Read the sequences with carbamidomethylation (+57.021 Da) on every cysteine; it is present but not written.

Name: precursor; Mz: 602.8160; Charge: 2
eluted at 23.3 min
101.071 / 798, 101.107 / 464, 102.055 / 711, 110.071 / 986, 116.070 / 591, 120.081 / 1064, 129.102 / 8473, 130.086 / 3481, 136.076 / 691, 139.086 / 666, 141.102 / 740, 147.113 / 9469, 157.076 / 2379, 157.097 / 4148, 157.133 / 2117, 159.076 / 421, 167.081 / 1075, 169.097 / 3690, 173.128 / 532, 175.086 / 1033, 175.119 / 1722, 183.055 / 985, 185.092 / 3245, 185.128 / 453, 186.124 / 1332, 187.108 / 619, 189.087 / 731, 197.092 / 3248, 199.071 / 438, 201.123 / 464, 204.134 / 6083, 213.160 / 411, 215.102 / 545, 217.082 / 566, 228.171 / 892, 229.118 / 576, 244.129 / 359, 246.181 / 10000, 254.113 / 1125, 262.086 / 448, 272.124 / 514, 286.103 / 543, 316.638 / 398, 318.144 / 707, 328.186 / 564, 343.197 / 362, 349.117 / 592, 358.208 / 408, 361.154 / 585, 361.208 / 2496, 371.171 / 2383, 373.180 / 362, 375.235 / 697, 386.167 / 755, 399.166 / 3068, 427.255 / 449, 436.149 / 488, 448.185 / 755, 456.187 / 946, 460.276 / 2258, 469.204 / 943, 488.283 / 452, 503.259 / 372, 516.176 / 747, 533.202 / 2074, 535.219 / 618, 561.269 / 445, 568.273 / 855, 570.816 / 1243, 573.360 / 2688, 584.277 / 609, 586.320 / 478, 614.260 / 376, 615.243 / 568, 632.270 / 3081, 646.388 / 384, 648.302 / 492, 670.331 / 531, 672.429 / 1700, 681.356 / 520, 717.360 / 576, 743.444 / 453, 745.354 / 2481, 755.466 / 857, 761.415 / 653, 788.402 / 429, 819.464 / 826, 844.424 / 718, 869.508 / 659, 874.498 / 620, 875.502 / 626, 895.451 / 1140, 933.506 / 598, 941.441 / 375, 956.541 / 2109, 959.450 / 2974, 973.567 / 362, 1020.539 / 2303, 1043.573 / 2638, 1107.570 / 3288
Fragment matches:
101.107 → imm K
129.102 → y1-H2O
130.086 → y1-NH3
147.113 → y1
157.097 → a2
167.081 → b2-H2O
185.092 → b2
187.108 → internal VD-CO
213.160 → internal VI
215.102 → internal VD
228.171 → y2-H2O
244.129 → a3
246.181 → y2
254.113 → b3-H2O
262.086 → internal NM[Oxidation]
272.124 → b3
328.186 → internal IVD
343.197 → y3-H2O
349.117 → internal SNM[Oxidation]
361.154 → internal NM[Oxidation]V
361.208 → y3
386.167 → b4
427.255 → internal VIVD
436.149 → internal SSNM[Oxidation]
448.185 → internal SNM[Oxidation]V
460.276 → y4
469.204 → b5-CH4SO
516.176 → b5-NH3
533.202 → b5
568.273 → b6-CH4SO
570.816 → prec-CH4SO++
573.360 → y5
614.260 → b6-H2O
615.243 → b6-NH3
632.270 → b6
672.429 → y6
681.356 → b7-CH4SO
717.360 → a7
745.354 → b7
755.466 → y7-CH4SO
819.464 → y7
844.424 → b8
869.508 → y8-CH4SO
895.451 → b9-CH4SO
933.506 → y8
941.441 → b9-H2O
956.541 → y9-CH4SO
959.450 → b9
1020.539 → y9
1043.573 → y10-CH4SO
1107.570 → y10
Top hit: PSSNM[Oxidation]VIVDVK (confidence 99%)
Modified residues: oxidation on M5
Calculated mass: 1203.6169 Da
Matched intensity: 64%
Bond coverage: 10 of 10
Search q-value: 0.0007
Protein match: Pregnancy zone protein (Pzp, Q61838)
Location: 1393-1403
Protein's organism: Mus musculus
Residues the ladder does not order: none

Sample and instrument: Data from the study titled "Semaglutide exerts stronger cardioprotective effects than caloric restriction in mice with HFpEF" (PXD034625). This one is from Mus musculus. Sample details: material: blood plasma. The protein sample was treated with trypsin for digestion. MS/MS fragmentation: HCD.